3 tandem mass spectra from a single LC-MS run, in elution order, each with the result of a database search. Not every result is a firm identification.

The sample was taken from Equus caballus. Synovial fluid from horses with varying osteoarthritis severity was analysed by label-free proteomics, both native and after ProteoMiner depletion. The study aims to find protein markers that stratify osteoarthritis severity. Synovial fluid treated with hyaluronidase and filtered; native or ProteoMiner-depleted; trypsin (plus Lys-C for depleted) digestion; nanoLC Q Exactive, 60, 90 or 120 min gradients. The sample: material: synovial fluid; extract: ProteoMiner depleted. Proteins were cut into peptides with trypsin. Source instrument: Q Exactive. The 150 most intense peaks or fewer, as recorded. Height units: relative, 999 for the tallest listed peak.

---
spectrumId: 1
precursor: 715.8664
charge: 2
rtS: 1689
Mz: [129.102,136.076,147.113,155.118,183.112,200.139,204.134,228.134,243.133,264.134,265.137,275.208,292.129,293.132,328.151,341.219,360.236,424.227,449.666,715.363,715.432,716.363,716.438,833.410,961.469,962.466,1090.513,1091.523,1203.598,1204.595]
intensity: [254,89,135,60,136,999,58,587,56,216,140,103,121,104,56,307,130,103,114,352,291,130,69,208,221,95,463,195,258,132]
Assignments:
y1 +K 147.113
y6 833.410
y7 +Q 961.469
y8 +E 1090.513
y9 +I 1203.598
b2 +NL 228.134
b3 +I 341.219
y1-H2O 129.102
a2 200.139
int. IE 243.133
y7 isotope 962.466
y8 isotope 1091.523
y9 isotope 1204.595
Call: NLIEQTNE[Carbamidomethyl]ERK
Probability: 0.35
Close rivals: NLIEQTNEE[Carbamidomethyl]RK (0.35); something unlisted (0.30)
The fragments leave the site open.

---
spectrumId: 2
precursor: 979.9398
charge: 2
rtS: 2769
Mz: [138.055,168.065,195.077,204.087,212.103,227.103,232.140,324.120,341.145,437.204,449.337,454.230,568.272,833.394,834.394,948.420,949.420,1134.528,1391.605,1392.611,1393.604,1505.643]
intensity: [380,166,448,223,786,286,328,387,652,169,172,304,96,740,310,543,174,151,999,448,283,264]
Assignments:
y2 +GR 232.140
y7 833.394
y8 +N[Deamidated] 948.420
y10 +SV 1134.528
y12 +PC[Carbamidomethyl] 1391.605
y13 +N 1505.643
b2 +NP 212.103
b3 +E 341.145
b4 +L 454.230
b5 +N 568.272
b2-NH3 195.077
b3-NH3 324.120
b4-NH3 437.204
int. PE 227.103
y7 isotope 834.394
y8 isotope 949.420
y12 isotope 1392.611
y12 2nd isotope 1393.604
Call: NPELNPC[Carbamidomethyl]SVN[Deamidated]AQC[Carbamidomethyl]IEGR
Probability: 0.98
Elemental formula: C78H127N25O30S2
Share of listed intensity explained: 89%
Protein: Thrombospondin-4 (THBS4, F7E0P3)
Stretches of unproven order: N1-P2, P6-C7, S8-V9, A11-E15, G16-R17

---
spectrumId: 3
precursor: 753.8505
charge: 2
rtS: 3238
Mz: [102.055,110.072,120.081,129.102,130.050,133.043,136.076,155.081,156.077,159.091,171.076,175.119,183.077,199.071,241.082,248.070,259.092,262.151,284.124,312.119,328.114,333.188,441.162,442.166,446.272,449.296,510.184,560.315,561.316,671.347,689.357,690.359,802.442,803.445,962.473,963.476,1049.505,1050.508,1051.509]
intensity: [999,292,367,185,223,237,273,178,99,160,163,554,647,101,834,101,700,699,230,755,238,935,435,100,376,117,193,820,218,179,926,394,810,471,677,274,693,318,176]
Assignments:
y1 +R 175.119
y2 +S 262.151
y3 +A 333.188
y4 +L 446.272
y5 +N 560.315
y6 +Q[Deamidated] 689.357
y7 +L 802.442
y8 +C[Carbamidomethyl] 962.473
y9 +S 1049.505
y6-H2O 671.347
b2-NH3 183.077
b3-NH3 312.119
b4-NH3 441.162
int. EE-H2O 241.082
int. SC[Carbamidomethyl] 248.070
int. EE 259.092
immonium E 102.055
immonium C(cam) 133.043
b4-NH3 isotope 442.166
y5 isotope 561.316
y6 isotope 690.359
y7 isotope 803.445
y8 isotope 963.476
y9 isotope 1050.508
y9 2nd isotope 1051.509
Call: QAEESC[Carbamidomethyl]LQ[Deamidated]NLASR
Probability: 0.85
Close rivals: QAEESC[Carbamidomethyl]LQN[Deamidated]LASR (0.10)
The fragments leave the site open.
Elemental formula: C59H99N19O25S
Share of listed intensity explained: 83%
Protein: Apolipoprotein A-II (APOA2, P83704)
Stretches of unproven order: Q1-E4